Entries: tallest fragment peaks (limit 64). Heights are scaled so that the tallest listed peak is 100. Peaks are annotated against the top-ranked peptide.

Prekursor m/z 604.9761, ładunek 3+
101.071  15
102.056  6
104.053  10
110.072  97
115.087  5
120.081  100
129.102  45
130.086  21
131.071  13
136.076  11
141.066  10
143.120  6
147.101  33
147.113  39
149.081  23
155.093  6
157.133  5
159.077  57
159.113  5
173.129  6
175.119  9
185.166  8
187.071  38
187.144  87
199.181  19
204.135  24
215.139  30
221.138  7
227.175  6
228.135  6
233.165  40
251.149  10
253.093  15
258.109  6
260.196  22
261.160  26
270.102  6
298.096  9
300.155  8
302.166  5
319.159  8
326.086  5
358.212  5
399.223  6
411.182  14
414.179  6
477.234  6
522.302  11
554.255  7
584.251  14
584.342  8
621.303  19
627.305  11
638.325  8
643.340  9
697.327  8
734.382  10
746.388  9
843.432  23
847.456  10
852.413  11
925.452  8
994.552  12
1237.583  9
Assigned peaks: {"110.07": "immonium H", "120.08": "immonium F", "129.10": "y1-H2O+", "130.09": "y1-NH3+", "147.11": "y1+", "159.08": "a2+", "187.07": "b2+", "260.20": "y2+", "300.16": "b3+", "411.18": "internal LHC[+57.0215]", "627.31": "y10++", "697.33": "internal PSFHDL", "746.39": "y6+", "843.43": "y7+"}
Putative peptide: DAIFLHC[+57.0215]LPSFHDLK
Reliability: 99%
Chemical formula: C84H125N21O22S
Share of listed intensity explained: 43%
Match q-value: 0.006
Precursor neutral mass: 1811.906 Da

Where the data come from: Sample conditions: organism: Treponema pedis; material: cell pellet. Digestion was done with trypsin. The peptides were measured on Q Exactive.